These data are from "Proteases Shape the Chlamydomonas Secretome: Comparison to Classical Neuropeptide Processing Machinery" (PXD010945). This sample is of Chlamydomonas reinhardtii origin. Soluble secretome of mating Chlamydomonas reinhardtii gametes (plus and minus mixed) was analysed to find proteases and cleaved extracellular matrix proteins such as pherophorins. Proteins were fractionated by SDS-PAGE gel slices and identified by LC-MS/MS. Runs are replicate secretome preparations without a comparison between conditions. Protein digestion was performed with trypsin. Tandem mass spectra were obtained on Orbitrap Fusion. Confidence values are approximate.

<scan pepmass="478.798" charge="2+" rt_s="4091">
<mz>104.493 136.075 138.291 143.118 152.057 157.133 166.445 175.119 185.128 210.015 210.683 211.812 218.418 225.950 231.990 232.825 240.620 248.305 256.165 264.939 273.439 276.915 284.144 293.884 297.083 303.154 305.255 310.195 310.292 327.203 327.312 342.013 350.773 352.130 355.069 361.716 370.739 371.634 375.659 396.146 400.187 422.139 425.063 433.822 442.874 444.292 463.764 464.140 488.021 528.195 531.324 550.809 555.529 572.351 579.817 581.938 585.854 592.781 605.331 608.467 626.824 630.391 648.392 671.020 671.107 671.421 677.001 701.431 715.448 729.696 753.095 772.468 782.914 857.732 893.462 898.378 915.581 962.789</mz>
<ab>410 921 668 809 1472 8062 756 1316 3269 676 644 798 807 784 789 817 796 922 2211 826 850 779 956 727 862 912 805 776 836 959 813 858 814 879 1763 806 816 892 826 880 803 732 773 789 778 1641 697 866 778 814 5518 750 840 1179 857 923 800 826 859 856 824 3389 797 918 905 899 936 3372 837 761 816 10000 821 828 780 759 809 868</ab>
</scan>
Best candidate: AIAAVSGVLR
Confidence in the match: very strong
Alternatives: n/a
Modified residues: none
Calculated monoisotopic mass: 955.5815 Da
Intensity explained: 41%
Bonds covered: 6 of 9
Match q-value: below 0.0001
Source protein: Uncharacterized protein (CHLRE_11g479250v5, A0A2K3D8J9)
Position in protein: 159-168
Neutral mass: 955.581 Da
Order not shown by the fragments: A1-I2, G7-L9
Fragment annotation: 175.12: y1, 444.29: y4, 531.32: y5, 630.39: y6, 701.43: y7, 772.47: y8, 185.13: b2, 256.17: b3, 327.20: b4, 157.13: a2